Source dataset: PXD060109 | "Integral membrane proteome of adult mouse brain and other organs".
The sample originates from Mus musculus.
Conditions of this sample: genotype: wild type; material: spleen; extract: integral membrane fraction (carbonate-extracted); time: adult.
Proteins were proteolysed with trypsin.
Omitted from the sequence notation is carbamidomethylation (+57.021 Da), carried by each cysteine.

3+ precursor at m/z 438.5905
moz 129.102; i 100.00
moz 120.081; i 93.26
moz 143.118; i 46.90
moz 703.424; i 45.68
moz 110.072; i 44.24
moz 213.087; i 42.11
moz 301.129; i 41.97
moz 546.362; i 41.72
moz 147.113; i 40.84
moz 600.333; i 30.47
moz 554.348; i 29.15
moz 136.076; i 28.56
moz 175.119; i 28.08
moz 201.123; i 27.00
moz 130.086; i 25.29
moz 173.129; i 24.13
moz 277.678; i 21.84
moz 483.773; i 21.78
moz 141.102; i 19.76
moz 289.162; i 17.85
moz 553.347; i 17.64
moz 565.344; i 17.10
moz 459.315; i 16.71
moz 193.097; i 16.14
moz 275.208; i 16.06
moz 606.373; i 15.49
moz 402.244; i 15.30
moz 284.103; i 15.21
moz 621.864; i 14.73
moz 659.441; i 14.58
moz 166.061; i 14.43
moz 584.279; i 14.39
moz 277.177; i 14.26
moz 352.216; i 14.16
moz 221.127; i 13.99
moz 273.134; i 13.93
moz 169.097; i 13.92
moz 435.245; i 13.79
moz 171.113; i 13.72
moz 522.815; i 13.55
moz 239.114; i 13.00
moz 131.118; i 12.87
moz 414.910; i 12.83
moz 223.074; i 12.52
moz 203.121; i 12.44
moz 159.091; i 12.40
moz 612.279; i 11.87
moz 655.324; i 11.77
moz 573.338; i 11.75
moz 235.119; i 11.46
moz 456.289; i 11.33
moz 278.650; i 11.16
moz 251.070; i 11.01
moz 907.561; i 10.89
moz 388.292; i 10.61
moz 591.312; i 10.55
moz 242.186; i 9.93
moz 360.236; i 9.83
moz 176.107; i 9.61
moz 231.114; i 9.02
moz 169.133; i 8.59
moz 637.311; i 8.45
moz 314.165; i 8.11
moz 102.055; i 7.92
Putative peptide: APTHTFLSALKK
Probability: 0.99
Calculated monoisotopic mass: 1312.7503 Da
Intensity explained: 39%
Cleavages seen: 9 of 11
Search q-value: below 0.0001
Organism: Mus musculus
Neutral mass: 1312.750 Da
Order not shown by the fragments: T5-F6, S8-A9
Ions assigned:
- y1, 147.113
- y2, 275.208
- y3, 388.292
- y5, 546.362
- y6, 659.441
- y8, 907.561
- y9 2+, 522.815
- y10 2+, 573.338
- y11 2+, 621.864
- y11 3+, 414.910
- b2, 169.097
- b6, 655.324
- y1-H2O, 129.102
- y1-NH3, 130.086
- b6-H2O, 637.311
- a2, 141.102
- internal-PTHTF, 584.279
- immonium H, 110.072
- immonium F, 120.081